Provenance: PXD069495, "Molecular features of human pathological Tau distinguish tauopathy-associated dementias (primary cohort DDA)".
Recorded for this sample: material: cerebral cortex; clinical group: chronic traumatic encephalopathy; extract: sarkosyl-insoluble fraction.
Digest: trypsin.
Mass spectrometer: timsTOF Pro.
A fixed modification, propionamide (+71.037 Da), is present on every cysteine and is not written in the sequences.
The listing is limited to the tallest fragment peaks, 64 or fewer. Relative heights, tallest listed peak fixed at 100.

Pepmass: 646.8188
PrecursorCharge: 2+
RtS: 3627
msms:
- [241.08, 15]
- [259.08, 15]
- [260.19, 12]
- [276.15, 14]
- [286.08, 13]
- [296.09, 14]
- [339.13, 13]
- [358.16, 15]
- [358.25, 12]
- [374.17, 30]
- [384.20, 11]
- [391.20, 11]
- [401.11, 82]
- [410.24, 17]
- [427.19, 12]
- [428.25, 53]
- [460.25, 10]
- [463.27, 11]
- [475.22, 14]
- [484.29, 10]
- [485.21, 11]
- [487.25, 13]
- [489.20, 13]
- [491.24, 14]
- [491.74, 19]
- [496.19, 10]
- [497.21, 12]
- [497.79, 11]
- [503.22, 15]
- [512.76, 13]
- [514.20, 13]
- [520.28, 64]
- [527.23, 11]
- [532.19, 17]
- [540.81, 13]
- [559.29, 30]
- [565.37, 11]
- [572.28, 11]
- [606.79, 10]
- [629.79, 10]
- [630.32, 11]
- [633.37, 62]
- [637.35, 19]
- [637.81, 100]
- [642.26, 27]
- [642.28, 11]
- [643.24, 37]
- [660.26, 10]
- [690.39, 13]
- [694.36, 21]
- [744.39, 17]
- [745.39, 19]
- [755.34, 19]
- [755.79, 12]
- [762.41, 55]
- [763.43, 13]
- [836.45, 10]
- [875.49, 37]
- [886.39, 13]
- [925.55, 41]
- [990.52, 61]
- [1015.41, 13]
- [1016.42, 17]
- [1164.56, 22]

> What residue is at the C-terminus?
Lysine (K)

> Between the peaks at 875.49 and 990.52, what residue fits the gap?
Peak-to-peak difference 115.03; matches aspartate (D), residue mass 115.03.

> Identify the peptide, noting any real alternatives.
{"QCDLEIMEIK": "99%"}

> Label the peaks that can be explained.
260.19 y2; 286.08 b2-NH3; 358.16 internal-DLE; 374.17 internal-EIM; 401.11 b3-NH3; 487.25 y8-NH3++; 503.22 internal-EIME; 514.20 b4-NH3; 520.28 y4; 633.37 y5; 637.81 prec-H2O++; 642.26 b5-H2O; 643.24 b5-NH3; 660.26 b5; 744.39 y6-H2O; 745.39 y6-NH3; 755.34 b6-H2O; 762.41 y6; 875.49 y7; 886.39 b7-H2O; 990.52 y8; 1015.41 b8-H2O; 1016.42 b8-NH3; 1164.56 y9

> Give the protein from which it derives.
Intersectin-2 (ITSN2, Q9NZM3), residues 529 to 538.

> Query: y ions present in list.
y2, y4, y5, y6, y7, y8 and y9.

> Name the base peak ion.
The peak at m/z 637.81 is assigned to prec-H2O++, which represents the whole peptide after loss of water.